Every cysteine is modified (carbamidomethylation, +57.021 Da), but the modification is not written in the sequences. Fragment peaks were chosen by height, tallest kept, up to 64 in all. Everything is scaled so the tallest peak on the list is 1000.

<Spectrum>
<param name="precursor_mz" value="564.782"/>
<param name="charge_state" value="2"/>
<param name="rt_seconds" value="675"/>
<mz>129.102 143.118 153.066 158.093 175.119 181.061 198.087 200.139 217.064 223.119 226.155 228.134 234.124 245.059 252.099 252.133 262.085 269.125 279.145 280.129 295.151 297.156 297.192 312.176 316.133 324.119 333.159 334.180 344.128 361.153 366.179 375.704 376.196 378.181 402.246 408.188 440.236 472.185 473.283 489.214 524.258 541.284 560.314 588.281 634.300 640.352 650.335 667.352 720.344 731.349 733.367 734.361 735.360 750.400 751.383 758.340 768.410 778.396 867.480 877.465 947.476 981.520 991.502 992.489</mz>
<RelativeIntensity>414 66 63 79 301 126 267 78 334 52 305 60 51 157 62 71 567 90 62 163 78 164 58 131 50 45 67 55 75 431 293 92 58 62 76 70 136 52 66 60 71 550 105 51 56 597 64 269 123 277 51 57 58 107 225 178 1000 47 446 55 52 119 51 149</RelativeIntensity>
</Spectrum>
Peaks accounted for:
y1-NH3	158.09
y1	175.12
b2-CH4SO	198.09
internal VQ-CO	200.14
internal VQ	228.13
b2-NH3	245.06
b2	262.09
y2-NH3	295.15
b3-CH4SO	297.16
y2	312.18
a3	333.16
b3-NH3	344.13
b3	361.15
y6-H2O++	375.70
y6-NH3++	376.20
y3	440.24
b4-NH3	472.19
b4	489.21
y4-NH3	524.26
y4	541.28
b5	588.28
y5	640.35
y6-H2O	750.40
y6-NH3	751.38
y6	768.41
y7	867.48
y8	981.52
Interpretation: M(ox)NVQVTQHR
Estimated confidence: 0.99
Calculated mass: 1127.5506 Da
Explained intensity: 59%
Bonds covered: 8 of 8
Measured neutral mass: 1127.549 Da

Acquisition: The sample is from Homo sapiens. Experimental condition: clinical group: histologically normal; time: fetal; material: ovary; extract: basic reversed-phase peptide fractionation; method: basic reversed-phase fractionation, LTQ Orbitrap Elite; fraction: 15. Digestion of the proteins employed trypsin. Precursor fragmentation: HCD.